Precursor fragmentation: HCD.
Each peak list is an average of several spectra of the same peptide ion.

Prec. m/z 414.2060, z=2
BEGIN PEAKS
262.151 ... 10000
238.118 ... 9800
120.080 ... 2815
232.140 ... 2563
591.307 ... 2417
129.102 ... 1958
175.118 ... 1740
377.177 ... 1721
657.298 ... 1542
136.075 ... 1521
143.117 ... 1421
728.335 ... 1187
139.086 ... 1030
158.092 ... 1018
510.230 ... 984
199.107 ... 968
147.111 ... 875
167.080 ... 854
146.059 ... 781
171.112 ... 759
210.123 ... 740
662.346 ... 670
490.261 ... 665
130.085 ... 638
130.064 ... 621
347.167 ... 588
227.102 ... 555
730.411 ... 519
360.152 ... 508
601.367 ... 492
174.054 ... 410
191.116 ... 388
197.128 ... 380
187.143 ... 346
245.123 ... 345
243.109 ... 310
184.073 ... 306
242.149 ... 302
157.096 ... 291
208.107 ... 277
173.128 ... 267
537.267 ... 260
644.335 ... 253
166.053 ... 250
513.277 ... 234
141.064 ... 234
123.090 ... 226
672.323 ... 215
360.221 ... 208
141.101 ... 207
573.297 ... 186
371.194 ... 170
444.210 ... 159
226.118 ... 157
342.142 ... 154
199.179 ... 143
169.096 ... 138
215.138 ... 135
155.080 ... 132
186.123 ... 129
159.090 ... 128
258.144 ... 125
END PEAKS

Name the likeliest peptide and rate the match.
* VAFYDGR	0.99

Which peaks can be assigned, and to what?
ion	m/z
y1	175.118
y2	232.140
y3	347.167
y4	510.230
y5	657.298
y6	728.335
b2	171.112
y1-NH3	158.092
a2	143.117
imm. F	120.080
imm. Y	136.075

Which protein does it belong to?
RING finger protein 39 (RNF39, Q9H2S5), residues 376 to 382.

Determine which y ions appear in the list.
y1, y2, y3, y4, y5 and y6.

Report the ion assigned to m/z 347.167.
m/z 347.167 is labelled y3, which refers to the last 3 residues (DGR), charge 1+.

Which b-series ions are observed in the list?
b2.